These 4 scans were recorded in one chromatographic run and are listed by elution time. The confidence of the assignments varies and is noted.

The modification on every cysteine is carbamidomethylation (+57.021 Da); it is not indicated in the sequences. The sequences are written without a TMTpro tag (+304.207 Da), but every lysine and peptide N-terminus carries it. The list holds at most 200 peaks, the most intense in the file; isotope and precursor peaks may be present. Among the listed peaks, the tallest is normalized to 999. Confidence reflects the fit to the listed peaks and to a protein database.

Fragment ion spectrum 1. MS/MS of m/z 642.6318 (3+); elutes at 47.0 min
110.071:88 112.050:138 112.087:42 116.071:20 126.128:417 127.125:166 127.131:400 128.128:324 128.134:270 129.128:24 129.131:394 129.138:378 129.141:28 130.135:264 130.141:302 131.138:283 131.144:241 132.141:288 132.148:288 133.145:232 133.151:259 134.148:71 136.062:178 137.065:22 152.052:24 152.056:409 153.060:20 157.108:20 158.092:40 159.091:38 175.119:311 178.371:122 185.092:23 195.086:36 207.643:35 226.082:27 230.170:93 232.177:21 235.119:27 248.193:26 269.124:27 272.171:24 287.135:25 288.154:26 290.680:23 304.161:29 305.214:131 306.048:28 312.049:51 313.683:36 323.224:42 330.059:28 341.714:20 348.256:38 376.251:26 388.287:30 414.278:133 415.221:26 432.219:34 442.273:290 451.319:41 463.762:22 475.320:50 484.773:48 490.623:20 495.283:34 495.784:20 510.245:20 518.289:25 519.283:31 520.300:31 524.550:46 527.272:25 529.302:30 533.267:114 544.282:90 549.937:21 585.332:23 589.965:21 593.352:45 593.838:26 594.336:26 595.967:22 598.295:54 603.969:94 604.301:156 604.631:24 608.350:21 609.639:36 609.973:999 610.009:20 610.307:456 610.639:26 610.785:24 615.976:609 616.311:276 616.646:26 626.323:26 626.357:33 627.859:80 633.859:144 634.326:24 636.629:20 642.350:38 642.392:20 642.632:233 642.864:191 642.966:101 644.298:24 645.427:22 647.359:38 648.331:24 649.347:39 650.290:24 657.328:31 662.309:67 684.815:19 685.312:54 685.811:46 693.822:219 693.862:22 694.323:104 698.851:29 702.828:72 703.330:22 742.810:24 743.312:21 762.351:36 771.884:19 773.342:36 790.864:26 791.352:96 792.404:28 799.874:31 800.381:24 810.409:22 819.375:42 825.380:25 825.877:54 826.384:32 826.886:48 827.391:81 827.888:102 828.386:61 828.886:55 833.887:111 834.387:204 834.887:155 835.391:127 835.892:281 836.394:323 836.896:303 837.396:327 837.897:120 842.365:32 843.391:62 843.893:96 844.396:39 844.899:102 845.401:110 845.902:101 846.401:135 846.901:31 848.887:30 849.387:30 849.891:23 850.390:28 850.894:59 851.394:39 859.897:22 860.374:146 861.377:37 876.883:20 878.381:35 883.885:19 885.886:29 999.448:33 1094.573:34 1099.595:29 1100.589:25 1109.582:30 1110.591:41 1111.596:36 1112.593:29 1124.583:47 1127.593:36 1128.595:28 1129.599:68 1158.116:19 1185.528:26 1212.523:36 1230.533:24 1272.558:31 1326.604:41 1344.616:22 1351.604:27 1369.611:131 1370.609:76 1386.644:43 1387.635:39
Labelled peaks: 609.973 is precursor-H3PO4+++; 610.307 is precursor-H3PO4+++ isotope; 126.128 is tag reporter; 127.131 is tag reporter; 129.131 is tag reporter; 129.138 is tag reporter; 128.128 is tag reporter; 175.119 is y(1); 130.141 is tag reporter; 442.273 is b(1); 132.148 is tag reporter; 132.141 is tag reporter; 131.138 is tag reporter; 128.134 is tag reporter; 130.135 is tag reporter; 133.151 is tag reporter; 131.144 is tag reporter; 642.632 is precursor+++; 133.145 is tag reporter; 693.822 is y(11)-H3PO4++; 127.125 is tag reporter; 860.374 is y(7)-H3PO4; 414.278 is a(1); 305.214 is intact tag; 533.267 is y(4); 694.323 is y(11)-H3PO4++ isotope; 642.966 is precursor+++ isotope; 791.352 is y(6); 110.071 is imm H; 134.148 is tag reporter; 662.309 is y(5); 484.773 is b(5)++; 1386.644 is y(11)-H3PO4; 112.087 is imm R-NH3; 158.092 is y(1)-NH3; 159.091 is imm W; 861.377 is y(7)-H3PO4 isotope; 773.342 is y(6)-H2O; 313.683 is b(3)++; 432.219 is y(3); 626.357 is b(3); 519.283 is b(6)-H3PO4++; 698.851 is b(9)-H3PO4++; 304.161 is y(2); 129.141 is tag reporter; 610.639 is precursor-H3PO4+++ 2nd isotope; 527.272 is int PSWR; 287.135 is y(2)-NH3; 742.810 is y(11)++; 648.331 is b(8)-H3PO4++; 644.298 is y(5)-H2O; 129.128 is tag reporter; 608.350 is b(3)-H2O; 743.312 is y(11)++ isotope; 157.108 is y(1)-H2O; 636.629 is precursor-H2O+++
What it could be:
1. HPSWRS(+79.97)EETQER, 99%
Residues the ladder does not order: P2-S3, W4-R5

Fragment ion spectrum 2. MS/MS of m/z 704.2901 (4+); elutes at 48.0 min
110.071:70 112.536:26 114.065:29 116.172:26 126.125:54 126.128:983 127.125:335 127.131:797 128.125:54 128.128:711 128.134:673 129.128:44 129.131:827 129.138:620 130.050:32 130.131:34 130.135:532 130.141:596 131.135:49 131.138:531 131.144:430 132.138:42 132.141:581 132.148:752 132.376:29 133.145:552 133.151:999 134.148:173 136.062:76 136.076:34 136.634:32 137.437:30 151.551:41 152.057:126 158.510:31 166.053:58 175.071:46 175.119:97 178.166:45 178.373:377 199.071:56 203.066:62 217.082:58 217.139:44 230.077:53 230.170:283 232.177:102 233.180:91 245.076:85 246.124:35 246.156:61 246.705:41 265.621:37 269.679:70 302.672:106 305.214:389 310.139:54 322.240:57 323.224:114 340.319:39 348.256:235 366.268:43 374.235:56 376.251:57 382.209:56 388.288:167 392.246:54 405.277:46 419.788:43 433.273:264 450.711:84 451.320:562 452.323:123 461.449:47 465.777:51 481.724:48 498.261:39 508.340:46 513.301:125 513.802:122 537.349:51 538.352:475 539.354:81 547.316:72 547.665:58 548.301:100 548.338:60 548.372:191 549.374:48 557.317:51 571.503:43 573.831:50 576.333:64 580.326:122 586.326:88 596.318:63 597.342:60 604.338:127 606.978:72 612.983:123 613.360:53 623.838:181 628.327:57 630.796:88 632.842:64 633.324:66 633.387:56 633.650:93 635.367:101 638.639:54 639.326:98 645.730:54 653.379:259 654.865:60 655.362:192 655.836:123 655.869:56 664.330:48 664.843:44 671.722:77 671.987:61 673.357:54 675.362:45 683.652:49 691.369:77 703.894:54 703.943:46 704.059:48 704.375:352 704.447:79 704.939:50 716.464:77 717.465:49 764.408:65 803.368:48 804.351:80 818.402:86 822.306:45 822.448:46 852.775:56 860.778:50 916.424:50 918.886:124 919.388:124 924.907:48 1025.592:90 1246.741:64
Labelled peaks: 133.151 is tag reporter; 126.128 is tag reporter; 129.131 is tag reporter; 127.131 is tag reporter; 132.148 is tag reporter; 128.128 is tag reporter; 128.134 is tag reporter; 129.138 is tag reporter; 130.141 is tag reporter; 132.141 is tag reporter; 451.320 is y(1); 133.145 is tag reporter; 130.135 is tag reporter; 131.138 is tag reporter; 538.352 is y(2); 131.144 is tag reporter; 305.214 is intact tag; 127.125 is tag reporter; 433.273 is b(1); 653.379 is y(3); 134.148 is tag reporter; 604.338 is b(3); 452.323 is y(1) isotope; 635.367 is y(3)-H2O; 586.326 is b(3)-H2O; 630.796 is b(9)-H3PO4++; 539.354 is y(2) isotope; 691.369 is b(4); 547.316 is b(2); 269.679 is y(2)++; 764.408 is y(4)-H2O; 673.357 is b(4)-H2O; 128.125 is tag reporter; 126.125 is tag reporter; 131.135 is tag reporter; 405.277 is a(1); 129.128 is tag reporter; 132.138 is tag reporter; 130.131 is tag reporter; 136.076 is imm Y
What it could be:
1. QNGSNDS(+79.97)DRYS(+79.97)DNDEDSK, 60%
2. QNGSNDS(+79.97)DRY(+79.97)SDNDEDSK, 20%
The site of the modification is ambiguous.

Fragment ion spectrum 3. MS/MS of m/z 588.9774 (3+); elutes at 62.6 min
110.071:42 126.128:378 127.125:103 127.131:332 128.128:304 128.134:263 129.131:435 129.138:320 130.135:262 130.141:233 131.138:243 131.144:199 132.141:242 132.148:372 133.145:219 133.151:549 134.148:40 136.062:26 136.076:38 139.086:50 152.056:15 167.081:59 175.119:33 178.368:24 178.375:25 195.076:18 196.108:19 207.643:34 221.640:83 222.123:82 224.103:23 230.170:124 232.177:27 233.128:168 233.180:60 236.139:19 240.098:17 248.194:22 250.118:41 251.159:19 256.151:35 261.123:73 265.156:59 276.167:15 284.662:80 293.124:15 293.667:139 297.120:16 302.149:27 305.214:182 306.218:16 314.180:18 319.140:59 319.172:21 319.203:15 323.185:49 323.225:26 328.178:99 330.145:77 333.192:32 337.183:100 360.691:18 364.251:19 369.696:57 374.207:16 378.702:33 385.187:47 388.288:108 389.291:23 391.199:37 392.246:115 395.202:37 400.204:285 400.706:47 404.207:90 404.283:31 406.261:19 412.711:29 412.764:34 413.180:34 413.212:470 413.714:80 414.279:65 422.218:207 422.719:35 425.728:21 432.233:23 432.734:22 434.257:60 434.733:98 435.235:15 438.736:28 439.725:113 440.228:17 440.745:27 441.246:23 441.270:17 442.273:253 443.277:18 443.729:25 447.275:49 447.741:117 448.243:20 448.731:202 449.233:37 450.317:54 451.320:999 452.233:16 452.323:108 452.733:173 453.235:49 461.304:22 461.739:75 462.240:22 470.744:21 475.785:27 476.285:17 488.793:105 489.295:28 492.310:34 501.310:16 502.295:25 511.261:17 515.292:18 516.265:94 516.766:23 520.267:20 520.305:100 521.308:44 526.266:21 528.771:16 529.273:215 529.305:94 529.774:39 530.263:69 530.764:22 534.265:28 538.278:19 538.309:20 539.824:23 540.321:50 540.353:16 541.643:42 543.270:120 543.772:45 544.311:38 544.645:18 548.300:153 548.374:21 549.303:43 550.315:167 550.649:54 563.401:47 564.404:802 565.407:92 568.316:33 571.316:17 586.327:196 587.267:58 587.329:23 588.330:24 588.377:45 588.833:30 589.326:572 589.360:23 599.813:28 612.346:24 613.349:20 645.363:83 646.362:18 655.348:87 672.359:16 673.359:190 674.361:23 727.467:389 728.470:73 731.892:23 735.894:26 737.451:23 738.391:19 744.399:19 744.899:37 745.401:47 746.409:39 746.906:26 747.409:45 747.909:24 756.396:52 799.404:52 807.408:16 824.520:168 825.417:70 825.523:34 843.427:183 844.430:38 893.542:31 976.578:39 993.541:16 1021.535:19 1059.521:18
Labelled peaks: 451.320 is y(1); 564.404 is y(2); 133.151 is tag reporter; 129.131 is tag reporter; 727.467 is y(3); 126.128 is tag reporter; 132.148 is tag reporter; 127.131 is tag reporter; 129.138 is tag reporter; 128.128 is tag reporter; 128.134 is tag reporter; 130.135 is tag reporter; 442.273 is b(1); 131.138 is tag reporter; 132.141 is tag reporter; 130.141 is tag reporter; 133.145 is tag reporter; 422.218 is b(6)-H3PO4++; 131.144 is tag reporter; 586.327 is b(3); 673.359 is b(4); 843.427 is b(6)-H3PO4; 305.214 is intact tag; 233.128 is int PY-CO; 824.520 is y(4); 293.667 is b(3)++; 452.323 is y(1) isotope; 127.125 is tag reporter; 337.183 is b(4)++; 328.178 is b(4)-H2O++; 529.305 is b(2); 565.407 is y(2) isotope; 655.348 is b(4)-H2O; 221.640 is b(1)++; 645.363 is a(4); 284.662 is b(3)-H2O++; 728.470 is y(3) isotope; 261.123 is int PY; 414.279 is a(1); 265.156 is b(2)++; 756.396 is b(5)-H2O; 447.275 is y(5)-H3PO4++; 110.071 is imm H; 134.148 is tag reporter; 136.076 is imm Y; 844.430 is b(6)-H3PO4 isotope; 422.719 is b(6)-H3PO4++ isotope; 256.151 is b(2)-H2O++; 825.523 is y(4) isotope; 412.764 is y(4)++; 568.316 is b(3)-H2O; 378.702 is b(5)-H2O++; 893.542 is y(5)-H3PO4; 674.361 is b(4) isotope; 587.329 is b(3) isotope; 470.744 is b(7)-H3PO4++; 538.278 is y(6)-NH3++; 646.362 is a(4) isotope; 443.277 is b(1) isotope; 306.218 is intact tag isotope; 374.207 is int PYL; 501.310 is a(2)
What it could be:
1. HSGSTS(+79.97)PYLK, 80%
2. HSGST(+79.97)SPYLK, 15%
The site of the modification is ambiguous.

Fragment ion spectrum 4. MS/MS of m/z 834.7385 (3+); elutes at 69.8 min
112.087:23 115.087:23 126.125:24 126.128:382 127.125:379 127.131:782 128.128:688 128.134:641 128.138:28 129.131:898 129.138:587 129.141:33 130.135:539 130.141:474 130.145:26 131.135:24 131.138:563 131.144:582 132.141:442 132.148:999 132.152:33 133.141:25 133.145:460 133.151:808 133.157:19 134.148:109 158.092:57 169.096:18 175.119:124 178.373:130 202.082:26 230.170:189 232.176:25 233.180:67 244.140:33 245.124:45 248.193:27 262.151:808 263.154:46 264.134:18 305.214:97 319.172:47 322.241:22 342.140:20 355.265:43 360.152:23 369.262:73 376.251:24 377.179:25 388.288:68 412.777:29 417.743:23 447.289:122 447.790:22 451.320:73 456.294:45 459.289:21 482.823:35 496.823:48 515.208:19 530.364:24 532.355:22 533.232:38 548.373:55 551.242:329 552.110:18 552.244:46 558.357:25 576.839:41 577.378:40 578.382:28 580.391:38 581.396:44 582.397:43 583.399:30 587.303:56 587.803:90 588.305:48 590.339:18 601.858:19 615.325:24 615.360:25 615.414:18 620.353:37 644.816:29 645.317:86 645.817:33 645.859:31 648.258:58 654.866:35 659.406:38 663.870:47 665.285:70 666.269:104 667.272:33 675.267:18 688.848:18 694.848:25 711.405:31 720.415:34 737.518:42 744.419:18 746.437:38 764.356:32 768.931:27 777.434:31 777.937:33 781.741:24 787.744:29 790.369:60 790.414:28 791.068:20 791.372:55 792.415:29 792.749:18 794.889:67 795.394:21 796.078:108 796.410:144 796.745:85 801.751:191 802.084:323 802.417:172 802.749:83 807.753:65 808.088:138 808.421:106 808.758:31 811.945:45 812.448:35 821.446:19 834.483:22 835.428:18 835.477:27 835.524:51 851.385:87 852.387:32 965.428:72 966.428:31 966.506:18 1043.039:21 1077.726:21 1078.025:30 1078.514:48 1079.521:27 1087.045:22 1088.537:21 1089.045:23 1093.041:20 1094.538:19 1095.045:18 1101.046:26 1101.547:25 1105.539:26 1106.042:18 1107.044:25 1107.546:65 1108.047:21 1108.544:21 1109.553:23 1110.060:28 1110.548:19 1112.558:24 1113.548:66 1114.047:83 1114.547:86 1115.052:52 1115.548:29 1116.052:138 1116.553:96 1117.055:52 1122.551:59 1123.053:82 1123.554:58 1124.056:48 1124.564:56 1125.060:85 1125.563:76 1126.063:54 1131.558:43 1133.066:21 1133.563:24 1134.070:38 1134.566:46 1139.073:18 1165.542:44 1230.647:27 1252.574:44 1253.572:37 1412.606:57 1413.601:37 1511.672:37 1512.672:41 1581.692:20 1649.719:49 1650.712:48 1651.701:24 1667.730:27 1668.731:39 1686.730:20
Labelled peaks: 132.148 is tag reporter; 129.131 is tag reporter; 133.151 is tag reporter; 262.151 is y(2); 127.131 is tag reporter; 128.128 is tag reporter; 128.134 is tag reporter; 129.138 is tag reporter; 131.144 is tag reporter; 131.138 is tag reporter; 130.135 is tag reporter; 130.141 is tag reporter; 133.145 is tag reporter; 132.141 is tag reporter; 126.128 is tag reporter; 127.125 is tag reporter; 551.242 is y(5); 802.084 is precursor-H3PO4+++; 802.417 is precursor-H3PO4+++ isotope; 175.119 is y(1); 447.289 is b(3)-H3PO4++; 134.148 is tag reporter; 305.214 is intact tag; 851.385 is y(8); 802.749 is precursor-H3PO4+++ 2nd isotope; 369.262 is b(1)++; 965.428 is y(9); 665.285 is y(6); 648.258 is y(6)-NH3; 1412.606 is y(13); 158.092 is y(1)-NH3; 1078.514 is y(10); 496.823 is b(4)-H3PO4++; 663.870 is b(7)-H3PO4++; 263.154 is y(2) isotope; 552.244 is y(5) isotope; 245.124 is y(2)-NH3; 1165.542 is y(11); 1252.574 is y(12); 737.518 is b(1); 576.839 is b(5)-H3PO4++; 1512.672 is y(14) isotope; 1668.731 is y(16)-H3PO4 isotope; 533.232 is y(5)-H2O; 620.353 is b(6)-H3PO4++; 1413.601 is y(13) isotope; 1511.672 is y(14); 1253.572 is y(12) isotope; 720.415 is b(8)-H3PO4++; 244.140 is y(2)-H2O; 132.152 is tag reporter; 777.937 is b(9)-H3PO4++ isotope; 129.141 is tag reporter; 764.356 is y(7); 852.387 is y(8) isotope; 777.434 is b(9)-H3PO4++; 966.428 is y(9) isotope; 412.777 is b(2)++; 128.138 is tag reporter; 1079.521 is y(10) isotope; 1667.730 is y(16)-H3PO4; 130.145 is tag reporter; 202.082 is int NS; 377.179 is y(3); 133.141 is tag reporter; 131.135 is tag reporter; 126.125 is tag reporter; 360.152 is y(3)-NH3; 112.087 is imm R-NH3; 447.790 is b(3)-H3PO4++ isotope; 133.157 is tag reporter
What it could be:
1. KSS(+79.97)VCSSLNSVNSSDSR, 95%
Residues the ladder does not order: none

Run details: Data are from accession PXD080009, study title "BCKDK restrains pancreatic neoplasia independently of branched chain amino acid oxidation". Material from Mus musculus was analysed. Pancreas ground under liquid nitrogen, lysed with SDC, S-trap tryptic digestion, TMTpro 16-plex labelling, Fe-NTA phosphopeptide enrichment, nanoLC Orbitrap Fusion Lumos with FAIMS, DDA hrMS2. Sample details: material: pancreas tissue; extract: phosphopeptide enrichment (Fe-NTA). Digestion enzyme: trypsin. MS2 spectra: HCD, acquired on Orbitrap Fusion Lumos.